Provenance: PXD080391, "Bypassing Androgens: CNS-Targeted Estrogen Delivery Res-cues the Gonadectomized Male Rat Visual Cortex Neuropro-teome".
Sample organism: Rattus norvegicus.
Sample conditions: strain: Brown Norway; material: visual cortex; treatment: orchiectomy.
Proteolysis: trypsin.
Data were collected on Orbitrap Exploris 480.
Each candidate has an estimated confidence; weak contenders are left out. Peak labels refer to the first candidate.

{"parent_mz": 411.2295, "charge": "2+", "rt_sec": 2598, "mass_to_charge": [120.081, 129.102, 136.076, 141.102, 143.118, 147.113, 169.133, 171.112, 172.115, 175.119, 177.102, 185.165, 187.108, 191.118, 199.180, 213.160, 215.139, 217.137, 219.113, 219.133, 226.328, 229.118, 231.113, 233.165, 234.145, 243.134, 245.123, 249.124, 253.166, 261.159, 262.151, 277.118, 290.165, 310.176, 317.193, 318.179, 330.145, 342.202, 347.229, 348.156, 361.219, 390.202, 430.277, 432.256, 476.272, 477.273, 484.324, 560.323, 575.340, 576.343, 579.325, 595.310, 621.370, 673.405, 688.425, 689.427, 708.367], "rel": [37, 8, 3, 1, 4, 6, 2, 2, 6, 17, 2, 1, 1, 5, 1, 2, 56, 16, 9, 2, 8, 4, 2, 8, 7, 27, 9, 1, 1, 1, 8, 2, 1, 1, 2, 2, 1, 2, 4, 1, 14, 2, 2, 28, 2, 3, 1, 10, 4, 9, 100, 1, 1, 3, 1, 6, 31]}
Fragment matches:
- 175.119: y1
- 262.151: y2
- 361.219: y3
- 432.256: y4
- 579.325: y5
- 290.165: y5^2
- 708.367: y6
- 243.134: b2
- 390.202: b3
- 245.123: y2-17
- 215.139: a2
- 143.118: int(AV-28)
- 171.112: int(AV)
- 187.108: int(VS)
- 191.118: int(FA-28)
- 219.113: int(FA)
- 249.124: int(EF-28)
- 277.118: int(EF)
- 318.179: int(FAV)
- 330.145: int(EFA-18)
- 348.156: int(EFA)
- 120.081: imm(F)
Candidates:
1. LEFAVSR [99%]
Formula: C37H60N10O11 | Precursor mass error: +0.2 ppm | Share of listed intensity explained: 73% | Bond coverage: 6 of 6 | Source protein: Adenylyl cyclase-associated protein 2 (Cap2, P52481) | Precursor neutral mass: 820.444 Da | Order not shown by the fragments: none